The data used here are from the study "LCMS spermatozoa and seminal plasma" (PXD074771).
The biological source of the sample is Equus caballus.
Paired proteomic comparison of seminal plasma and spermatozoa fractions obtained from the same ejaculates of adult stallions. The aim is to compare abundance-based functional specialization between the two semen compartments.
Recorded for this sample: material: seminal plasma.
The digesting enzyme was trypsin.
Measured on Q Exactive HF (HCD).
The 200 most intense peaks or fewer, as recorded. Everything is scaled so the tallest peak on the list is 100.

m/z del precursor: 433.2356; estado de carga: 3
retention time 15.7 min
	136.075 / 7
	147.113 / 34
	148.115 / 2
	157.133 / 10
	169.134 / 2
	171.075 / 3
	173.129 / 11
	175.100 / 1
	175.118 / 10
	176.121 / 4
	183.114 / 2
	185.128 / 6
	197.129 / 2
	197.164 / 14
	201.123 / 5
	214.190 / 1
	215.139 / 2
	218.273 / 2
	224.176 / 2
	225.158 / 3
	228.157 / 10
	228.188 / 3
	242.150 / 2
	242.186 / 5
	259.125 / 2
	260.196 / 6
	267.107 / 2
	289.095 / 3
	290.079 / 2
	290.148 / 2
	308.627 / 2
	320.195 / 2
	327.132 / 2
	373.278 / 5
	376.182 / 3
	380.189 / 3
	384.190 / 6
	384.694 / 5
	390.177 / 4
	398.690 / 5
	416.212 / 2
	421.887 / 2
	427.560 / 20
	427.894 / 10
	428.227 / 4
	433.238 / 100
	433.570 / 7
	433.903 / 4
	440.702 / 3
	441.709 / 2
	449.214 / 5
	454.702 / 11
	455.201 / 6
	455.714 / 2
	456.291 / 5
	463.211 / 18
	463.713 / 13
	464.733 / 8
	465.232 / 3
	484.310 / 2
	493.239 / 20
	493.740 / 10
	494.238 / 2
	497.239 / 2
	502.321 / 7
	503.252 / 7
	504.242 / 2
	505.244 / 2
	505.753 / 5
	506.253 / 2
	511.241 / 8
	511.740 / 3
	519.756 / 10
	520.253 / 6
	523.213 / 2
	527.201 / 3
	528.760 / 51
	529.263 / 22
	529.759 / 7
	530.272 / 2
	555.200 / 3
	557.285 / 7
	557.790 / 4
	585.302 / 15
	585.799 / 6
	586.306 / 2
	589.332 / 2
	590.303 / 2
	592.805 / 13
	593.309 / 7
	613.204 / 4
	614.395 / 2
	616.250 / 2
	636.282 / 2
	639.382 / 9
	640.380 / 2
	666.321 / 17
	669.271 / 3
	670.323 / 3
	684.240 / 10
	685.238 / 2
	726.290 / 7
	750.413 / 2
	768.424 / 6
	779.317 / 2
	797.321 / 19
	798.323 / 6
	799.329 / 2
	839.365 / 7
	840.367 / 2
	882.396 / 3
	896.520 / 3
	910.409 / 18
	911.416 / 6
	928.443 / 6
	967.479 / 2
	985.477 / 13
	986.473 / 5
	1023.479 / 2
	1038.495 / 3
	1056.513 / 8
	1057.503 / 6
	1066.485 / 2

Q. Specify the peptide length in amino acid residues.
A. The peptide has 11 residues.

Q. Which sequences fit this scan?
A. KIAGC(cam)EHELLK
ID confidence: near certain, 99%

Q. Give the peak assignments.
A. y1 (147.113); y1+i (148.115); internal IA-CO (157.133); internal IA (185.128); a2 (214.190); b2-H2O (224.176); b2-NH3 (225.158); internal IAG (242.150); b2 (242.186); y2 (260.196); internal EH (267.107); internal AGC(cam) (289.095); internal C(cam)E (290.079); y5²⁺ (320.195); y3 (373.278); internal HEL (380.189); b7-NH3²⁺ (390.177); b7²⁺ (398.690); parent-NH3³⁺ (427.560); parent-NH3³⁺+i (427.894); parent-NH3³⁺+2i (428.227); parent³⁺ (433.238); parent³⁺+i (433.570); parent³⁺+2i (433.903); b8-NH3²⁺ (454.702); b8-NH3²⁺+i (455.201); b8²⁺ (463.211); b8²⁺+i (463.713); y7²⁺ (464.733); y7²⁺+i (465.232); y4-H2O (484.310); y8²⁺ (493.239); y8²⁺+i (493.740); y8²⁺+2i (494.238); y4 (502.321); b9-NH3²⁺ (511.241); b9-NH3²⁺+i (511.740); b9²⁺ (519.756); b9²⁺+i (520.253); y9²⁺ (528.760); y9²⁺+i (529.263); b5 (530.272); y10²⁺ (585.302); y10²⁺+i (585.799); y10²⁺+2i (586.306); y5 (639.382); y5+i (640.380); y6-H2O (750.413); y6 (768.424); y7 (928.443); y8-H2O (967.479); y8 (985.477); y8+i (986.473); b9 (1038.495); y9 (1056.513)

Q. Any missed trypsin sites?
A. After K1; 1 in total.

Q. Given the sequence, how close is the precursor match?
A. By calculation the m/z is 433.2359, which means an error of -0.8 ppm.